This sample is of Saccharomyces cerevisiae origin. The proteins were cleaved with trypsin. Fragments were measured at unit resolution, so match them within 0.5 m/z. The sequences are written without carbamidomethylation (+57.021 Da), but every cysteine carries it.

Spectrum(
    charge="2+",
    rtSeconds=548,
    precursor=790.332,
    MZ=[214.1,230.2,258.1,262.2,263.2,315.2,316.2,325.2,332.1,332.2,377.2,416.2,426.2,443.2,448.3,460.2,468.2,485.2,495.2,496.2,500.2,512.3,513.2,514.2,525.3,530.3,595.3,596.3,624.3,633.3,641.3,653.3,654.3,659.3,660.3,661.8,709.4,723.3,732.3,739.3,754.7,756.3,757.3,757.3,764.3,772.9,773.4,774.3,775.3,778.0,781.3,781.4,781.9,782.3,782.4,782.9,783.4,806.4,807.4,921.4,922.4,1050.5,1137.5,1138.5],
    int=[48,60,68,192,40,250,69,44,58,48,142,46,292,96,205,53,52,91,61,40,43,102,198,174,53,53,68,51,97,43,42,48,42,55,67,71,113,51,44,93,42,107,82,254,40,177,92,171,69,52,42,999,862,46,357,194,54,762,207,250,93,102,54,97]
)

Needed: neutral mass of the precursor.
1578.649 Da; that is (m/z − 1.00728) times 2.

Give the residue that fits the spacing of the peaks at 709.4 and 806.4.
The separation is 97.0, consistent with proline (P) at residue mass 97.1.

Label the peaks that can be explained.
- 230.2: a2
- 258.1: b2
- 262.2: y2
- 315.2: b3
- 377.2: y3
- 426.2: b4-17
- 443.2: b4
- 448.3: y4
- 512.3: b5-18
- 513.2: b5-17
- 530.3: b5
- 595.3: y5
- 624.3: y11-18(2+)
- 633.3: y11(2+)
- 641.3: b6-18
- 659.3: b6
- 661.8: y12(2+)
- 709.4: y6
- 756.3: b7-18
- 757.3: b7-17
- 774.3: b7
- 775.3: b7 M+1
- 781.4: prec-18(2+)
- 806.4: y7
- 807.4: y7 M+1
- 921.4: y8
- 922.4: y8 M+1
- 1050.5: y9
- 1137.5: y10

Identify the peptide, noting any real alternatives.
QEGQSEDPNFADSR
Confidence: 99%

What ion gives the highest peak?
The ion observed at m/z 781.4 is prec-18(2+). It represents the whole peptide after loss of water.